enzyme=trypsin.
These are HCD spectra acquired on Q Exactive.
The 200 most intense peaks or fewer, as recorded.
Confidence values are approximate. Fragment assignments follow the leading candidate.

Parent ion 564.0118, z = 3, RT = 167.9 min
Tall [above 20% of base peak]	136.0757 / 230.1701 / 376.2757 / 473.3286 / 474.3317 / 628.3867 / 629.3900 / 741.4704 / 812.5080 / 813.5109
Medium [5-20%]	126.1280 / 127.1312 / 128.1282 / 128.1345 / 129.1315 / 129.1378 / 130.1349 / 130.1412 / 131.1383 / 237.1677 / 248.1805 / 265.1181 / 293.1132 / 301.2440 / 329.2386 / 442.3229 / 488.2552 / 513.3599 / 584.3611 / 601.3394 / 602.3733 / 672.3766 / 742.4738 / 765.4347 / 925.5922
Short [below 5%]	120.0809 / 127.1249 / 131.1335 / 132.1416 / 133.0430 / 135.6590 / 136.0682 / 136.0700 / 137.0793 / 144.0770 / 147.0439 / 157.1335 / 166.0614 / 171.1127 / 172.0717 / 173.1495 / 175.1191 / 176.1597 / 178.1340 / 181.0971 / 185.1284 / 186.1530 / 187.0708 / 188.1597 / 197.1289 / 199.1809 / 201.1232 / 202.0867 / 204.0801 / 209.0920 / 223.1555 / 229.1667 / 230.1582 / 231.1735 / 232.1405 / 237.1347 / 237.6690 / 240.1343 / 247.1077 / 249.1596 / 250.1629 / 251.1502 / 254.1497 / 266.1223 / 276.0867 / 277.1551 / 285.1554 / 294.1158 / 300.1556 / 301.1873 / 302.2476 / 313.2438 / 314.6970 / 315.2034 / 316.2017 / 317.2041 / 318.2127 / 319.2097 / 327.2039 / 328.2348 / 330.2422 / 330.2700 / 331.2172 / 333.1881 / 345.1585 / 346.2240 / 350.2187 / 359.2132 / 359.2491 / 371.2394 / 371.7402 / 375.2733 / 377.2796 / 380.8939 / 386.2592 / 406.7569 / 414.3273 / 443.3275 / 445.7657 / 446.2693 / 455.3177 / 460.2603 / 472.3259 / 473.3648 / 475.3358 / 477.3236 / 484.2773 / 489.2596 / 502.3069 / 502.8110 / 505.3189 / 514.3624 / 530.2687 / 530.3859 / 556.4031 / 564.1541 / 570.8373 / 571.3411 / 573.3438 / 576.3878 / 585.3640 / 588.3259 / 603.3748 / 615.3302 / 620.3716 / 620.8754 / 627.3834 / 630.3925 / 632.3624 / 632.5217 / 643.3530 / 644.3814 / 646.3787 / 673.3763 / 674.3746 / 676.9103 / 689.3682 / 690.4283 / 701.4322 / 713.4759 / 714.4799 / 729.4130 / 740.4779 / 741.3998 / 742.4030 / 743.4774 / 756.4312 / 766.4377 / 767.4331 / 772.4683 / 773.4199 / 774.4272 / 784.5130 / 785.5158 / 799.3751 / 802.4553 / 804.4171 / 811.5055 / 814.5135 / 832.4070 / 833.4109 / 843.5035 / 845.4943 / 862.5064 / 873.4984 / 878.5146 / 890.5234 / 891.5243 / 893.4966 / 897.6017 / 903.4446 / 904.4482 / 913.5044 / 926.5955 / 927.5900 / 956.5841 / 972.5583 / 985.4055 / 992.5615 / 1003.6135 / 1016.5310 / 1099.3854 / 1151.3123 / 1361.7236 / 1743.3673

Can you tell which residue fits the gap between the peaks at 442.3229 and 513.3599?
Subtraction gives 71.0370, which matches the residue mass of alanine (A) (71.0371).

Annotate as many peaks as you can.
473.3286 y2
628.3867 b4
812.5080 b6
741.4704 b5
136.0757 immonium Y
376.2757 y1
813.5109 b6 isotope
230.1701 cleaved tag
629.3900 b4 isotope
474.3317 y2 isotope
742.4738 b5 isotope
127.1312 reporter
329.2386 b1
237.1677 y2++
129.1378 reporter
131.1383 reporter
128.1345 reporter
129.1315 reporter
128.1282 reporter
765.4347 y4
584.3611 y3-H2O
442.3229 b2
925.5922 b7
513.3599 b3
265.1181 int YE-CO
602.3733 y3
130.1349 reporter
130.1412 reporter
126.1280 reporter
301.2440 a1
293.1132 int YE
249.1596 int IY-CO
926.5955 b7 isotope
377.2796 y1 isotope
766.4377 y4 isotope
814.5135 b6 2nd isotope
784.5130 a6
713.4759 a5
630.3925 b4 2nd isotope
743.4774 b5 2nd isotope
127.1249 reporter
585.3640 y3-H2O isotope
137.0793 immonium Y isotope
443.3275 b2 isotope
237.6690 y2++ isotope
330.2422 b1 isotope
231.1735 cleaved tag isotope
157.1335 int LA-CO
514.3624 b3 isotope
785.5158 a6 isotope
714.4799 a5 isotope
475.3358 y2 2nd isotope
455.3177 y2-H2O
185.1284 int LA
277.1551 int IY
603.3748 y3 isotope
300.1556 int LAD
266.1223 int YE-CO isotope
414.3273 a2
897.6017 a7
878.5146 y5
359.2491 y1-NH3
250.1629 int IY-CO isotope
131.1335 reporter
302.2476 a1 isotope
294.1158 int YE isotope
187.0708 int AD
132.1416 reporter isotope

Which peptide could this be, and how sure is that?
[+229.1629]-VLADLAIYEPK[+229.1629] (very high)